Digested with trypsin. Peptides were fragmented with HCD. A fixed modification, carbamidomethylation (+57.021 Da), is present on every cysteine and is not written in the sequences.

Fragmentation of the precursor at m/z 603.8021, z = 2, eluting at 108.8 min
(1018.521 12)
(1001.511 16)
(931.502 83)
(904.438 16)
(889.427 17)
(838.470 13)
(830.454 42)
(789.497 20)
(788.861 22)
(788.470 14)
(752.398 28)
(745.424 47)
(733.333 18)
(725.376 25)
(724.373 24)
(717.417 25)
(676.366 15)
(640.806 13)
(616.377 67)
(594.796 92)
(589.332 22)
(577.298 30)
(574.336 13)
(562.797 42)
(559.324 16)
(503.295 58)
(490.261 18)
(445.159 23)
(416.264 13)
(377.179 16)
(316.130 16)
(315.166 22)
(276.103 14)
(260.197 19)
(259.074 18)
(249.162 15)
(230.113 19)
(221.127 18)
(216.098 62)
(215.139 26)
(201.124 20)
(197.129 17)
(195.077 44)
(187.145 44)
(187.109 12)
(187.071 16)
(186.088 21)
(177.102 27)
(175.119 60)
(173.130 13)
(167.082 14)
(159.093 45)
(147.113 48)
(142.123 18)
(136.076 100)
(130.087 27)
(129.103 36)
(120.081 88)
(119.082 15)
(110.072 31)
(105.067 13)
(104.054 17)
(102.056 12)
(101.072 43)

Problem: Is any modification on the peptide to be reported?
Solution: Yes, it has oxidation on M2.

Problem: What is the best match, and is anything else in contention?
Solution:
* QM(ox)WELSAVAR (very high, 99%)

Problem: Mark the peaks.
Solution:
594.796	prec-18^2
931.502	y8
616.377	y6
175.119	y1
503.295	y5
745.424	y7
159.093	Imm-W
101.072	a1
445.159	b3-17
259.074	b2-17
104.054	Imm-M
276.103	b2
416.264	y4
102.056	Imm-E